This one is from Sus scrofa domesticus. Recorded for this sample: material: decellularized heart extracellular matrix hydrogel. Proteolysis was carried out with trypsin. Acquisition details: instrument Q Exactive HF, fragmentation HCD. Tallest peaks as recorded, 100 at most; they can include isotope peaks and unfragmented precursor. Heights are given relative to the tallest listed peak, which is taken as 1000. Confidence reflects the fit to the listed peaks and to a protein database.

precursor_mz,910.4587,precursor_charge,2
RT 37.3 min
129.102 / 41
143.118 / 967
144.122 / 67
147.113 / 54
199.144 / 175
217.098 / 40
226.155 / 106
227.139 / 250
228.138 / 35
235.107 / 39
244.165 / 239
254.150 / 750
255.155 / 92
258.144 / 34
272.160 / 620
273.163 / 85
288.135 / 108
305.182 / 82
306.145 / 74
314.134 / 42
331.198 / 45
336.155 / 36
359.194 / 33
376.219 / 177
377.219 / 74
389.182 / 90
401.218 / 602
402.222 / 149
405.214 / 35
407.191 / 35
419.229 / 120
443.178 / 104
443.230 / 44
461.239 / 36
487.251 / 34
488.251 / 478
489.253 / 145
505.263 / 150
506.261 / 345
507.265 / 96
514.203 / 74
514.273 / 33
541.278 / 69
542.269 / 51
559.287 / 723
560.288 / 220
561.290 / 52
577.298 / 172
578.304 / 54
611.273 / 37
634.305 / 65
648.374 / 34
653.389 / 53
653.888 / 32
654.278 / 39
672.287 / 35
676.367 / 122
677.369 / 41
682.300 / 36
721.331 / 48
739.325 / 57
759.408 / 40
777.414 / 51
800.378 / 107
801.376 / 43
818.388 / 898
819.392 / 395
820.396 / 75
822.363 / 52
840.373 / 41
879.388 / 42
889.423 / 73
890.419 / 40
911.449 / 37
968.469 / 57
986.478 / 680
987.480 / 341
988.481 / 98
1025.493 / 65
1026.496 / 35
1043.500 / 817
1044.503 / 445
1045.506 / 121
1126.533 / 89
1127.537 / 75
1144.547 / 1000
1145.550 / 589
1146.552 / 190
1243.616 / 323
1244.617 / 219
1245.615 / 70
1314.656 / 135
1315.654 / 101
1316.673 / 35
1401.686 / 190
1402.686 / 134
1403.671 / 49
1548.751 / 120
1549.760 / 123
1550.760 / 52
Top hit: [+57.0215]-LTFSAVTGPAPSEEAGTK - 75%
Fragment matches: 129.102 y1-H2O, 143.118 a1, 144.122 a1 M+1, 147.113 y1, 217.098 internal FS-H2O, 235.107 internal FS, 244.165 a2, 254.150 b2-H2O, 255.155 b2-H2O M+1, 258.144 internal SAV, 272.160 b2, 273.163 b2 M+1, 288.135 internal FSA-H2O, 305.182 y3, 306.145 internal FSA, 314.134 internal PSE, 336.155 internal TFS, 359.194 y4-NH3, 376.219 y4, 377.219 y4 M+1, 401.218 b3-H2O, 402.222 b3-H2O M+1, 405.214 internal FSAV, 407.191 internal TFSA, 419.229 b3, 443.178 internal PSEE, 487.251 y5-H2O, 488.251 b4-H2O, 489.253 b4-H2O M+1, 505.263 y5, 506.261 b4, 507.265 b4 M+1, 559.287 b5-H2O, 560.288 b5-H2O M+1, 561.290 b5-H2O M+2, 577.298 b5, 578.304 b5 M+1, 634.305 y6, 648.374 a6, 676.367 b6, 677.369 b6 M+1, 721.331 y7, 759.408 b7-H2O, 777.414 b7, 800.378 y8-H2O, 801.376 y8-H2O M+1, 818.388 y8, 819.392 y8 M+1, 820.396 y8 M+2, 889.423 y9, 890.419 y9 M+1, 968.469 y10-H2O, 986.478 y10, 987.480 y10 M+1, 988.481 y10 M+2, 1025.493 y11-H2O, 1026.496 y11-H2O M+1, 1043.500 y11, 1044.503 y11 M+1, 1045.506 y11 M+2, 1126.533 y12-H2O, 1127.537 y12-H2O M+1, 1144.547 y12, 1145.550 y12 M+1, 1146.552 y12 M+2, 1243.616 y13, 1244.617 y13 M+1, 1245.615 y13 M+2, 1314.656 y14, 1315.654 y14 M+1, 1401.686 y15, 1402.686 y15 M+1, 1548.751 y16, 1549.760 y16 M+1, 1550.760 y16 M+2